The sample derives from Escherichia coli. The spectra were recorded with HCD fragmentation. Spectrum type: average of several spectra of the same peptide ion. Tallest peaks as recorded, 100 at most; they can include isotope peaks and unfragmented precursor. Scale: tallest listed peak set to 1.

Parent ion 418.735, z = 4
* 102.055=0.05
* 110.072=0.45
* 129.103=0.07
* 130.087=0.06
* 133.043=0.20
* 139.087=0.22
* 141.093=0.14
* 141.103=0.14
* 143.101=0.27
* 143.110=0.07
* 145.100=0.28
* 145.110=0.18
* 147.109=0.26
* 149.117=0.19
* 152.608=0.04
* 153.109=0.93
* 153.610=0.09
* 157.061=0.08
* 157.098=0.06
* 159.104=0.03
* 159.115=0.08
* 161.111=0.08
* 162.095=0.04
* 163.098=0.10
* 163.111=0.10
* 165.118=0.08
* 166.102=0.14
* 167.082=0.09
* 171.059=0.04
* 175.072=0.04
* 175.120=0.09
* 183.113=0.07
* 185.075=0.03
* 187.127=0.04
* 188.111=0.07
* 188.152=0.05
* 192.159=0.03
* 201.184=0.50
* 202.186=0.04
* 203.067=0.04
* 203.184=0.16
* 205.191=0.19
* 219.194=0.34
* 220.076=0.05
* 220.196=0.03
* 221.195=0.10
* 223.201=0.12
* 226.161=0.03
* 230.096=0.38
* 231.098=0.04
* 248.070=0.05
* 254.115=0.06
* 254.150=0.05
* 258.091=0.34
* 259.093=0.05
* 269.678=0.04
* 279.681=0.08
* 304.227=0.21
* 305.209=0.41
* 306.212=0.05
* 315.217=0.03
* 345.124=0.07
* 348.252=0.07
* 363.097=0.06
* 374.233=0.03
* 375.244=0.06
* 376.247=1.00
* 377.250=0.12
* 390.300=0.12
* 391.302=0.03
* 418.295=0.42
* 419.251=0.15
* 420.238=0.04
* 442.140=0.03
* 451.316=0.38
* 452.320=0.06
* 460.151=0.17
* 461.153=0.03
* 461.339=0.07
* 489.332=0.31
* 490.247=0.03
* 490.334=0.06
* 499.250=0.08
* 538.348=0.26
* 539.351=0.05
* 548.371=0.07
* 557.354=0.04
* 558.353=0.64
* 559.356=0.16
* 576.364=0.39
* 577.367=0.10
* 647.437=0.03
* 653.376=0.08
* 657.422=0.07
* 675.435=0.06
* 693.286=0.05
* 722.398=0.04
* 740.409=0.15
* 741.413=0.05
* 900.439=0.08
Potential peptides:
  (itraq8)-ALSVPC(cam)SDSK(itraq8), almost certain, 99%
Theoretical neutral mass: 1670.9123 Da
Intensity explained: 39%
Backbone bonds with an ion: 9 of 9
Organism: Escherichia coli
Residues whose order the peaks leave open: none
Peak annotations: 451.32 is y1 +K(itraq8) | 226.16 is y1++ | 538.35 is y2 +S | 269.68 is y2++ | 653.38 is y3 +D | 740.41 is y4 +S | 900.44 is y5 +C(cam) | 499.25 is y6++ +P | 376.25 is b1 +(itraq8)-A | 489.33 is b2 +L | 576.36 is b3 +S | 675.44 is b4 +V | 722.40 is y4-H2O | 490.25 is y6-H2O++ | 558.35 is b3-H2O | 657.42 is b4-H2O | 348.25 is a1 | 461.34 is a2 | 548.37 is a3 | 647.44 is a4 | 345.12 is internal PC(cam)S | 363.10 is internal C(cam)SD | 460.15 is internal PC(cam)SD | 133.04 is imm. C(cam) | 305.21 is whole tag | 306.21 is whole tag iso1 | 377.25 is b1 iso1 | 452.32 is y1 iso1 | 461.15 is internal PC(cam)SD iso1 | 490.33 is b2 iso1 | 539.35 is y2 iso1 | 559.36 is b3-H2O iso1 | 577.37 is b3 iso1 | 741.41 is y4 iso1